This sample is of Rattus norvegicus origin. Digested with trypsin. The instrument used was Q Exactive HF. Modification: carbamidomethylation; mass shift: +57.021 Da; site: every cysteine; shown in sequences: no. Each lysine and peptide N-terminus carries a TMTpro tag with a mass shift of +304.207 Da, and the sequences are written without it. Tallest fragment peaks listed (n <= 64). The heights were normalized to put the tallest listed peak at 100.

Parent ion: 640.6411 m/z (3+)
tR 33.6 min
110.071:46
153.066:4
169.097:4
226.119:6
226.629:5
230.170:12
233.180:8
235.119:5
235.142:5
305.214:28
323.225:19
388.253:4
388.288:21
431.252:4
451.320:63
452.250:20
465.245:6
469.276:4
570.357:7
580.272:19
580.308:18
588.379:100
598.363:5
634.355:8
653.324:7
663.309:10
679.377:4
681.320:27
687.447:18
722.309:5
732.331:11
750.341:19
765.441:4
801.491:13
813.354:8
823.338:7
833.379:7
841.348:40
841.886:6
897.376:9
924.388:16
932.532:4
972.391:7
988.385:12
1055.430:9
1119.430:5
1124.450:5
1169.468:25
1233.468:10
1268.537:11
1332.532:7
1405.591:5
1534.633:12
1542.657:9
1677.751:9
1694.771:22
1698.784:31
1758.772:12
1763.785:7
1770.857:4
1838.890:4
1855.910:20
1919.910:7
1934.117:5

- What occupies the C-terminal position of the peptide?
  Lysine, K.

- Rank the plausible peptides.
  1. CDTCM(+15.99)MNVHK (0.95)

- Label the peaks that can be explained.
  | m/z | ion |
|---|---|
| 110.07 | immonium H |
| 305.21 | intact tag |
| 451.32 | y1 |
| 465.25 | b1 |
| 580.27 | b2 |
| 588.38 | y2 |
| 653.32 | a3 |
| 663.31 | b3-H2O |
| 681.32 | b3 |
| 687.45 | y3 |
| 801.49 | y4 |
| 813.35 | a4 |
| 823.34 | b4-H2O |
| 841.35 | b4 |
| 924.39 | b5-CH4SO |
| 932.53 | y5 |
| 988.39 | b5 |
| 1055.43 | b6-CH4SO |
| 1119.43 | b6 |
| 1169.47 | b7-CH4SO |
| 1233.47 | b7 |
| 1268.54 | b8-CH4SO |
| 1332.53 | b8 |
| 1405.59 | b9-CH4SO |
| 1919.91 | prec |

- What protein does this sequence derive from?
  Protein kinase C beta type (Prkcb, P68403), residues 132 to 141; number of other genes with the same peptide: 1.

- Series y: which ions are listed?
  y1, y2, y3, y4 and y5.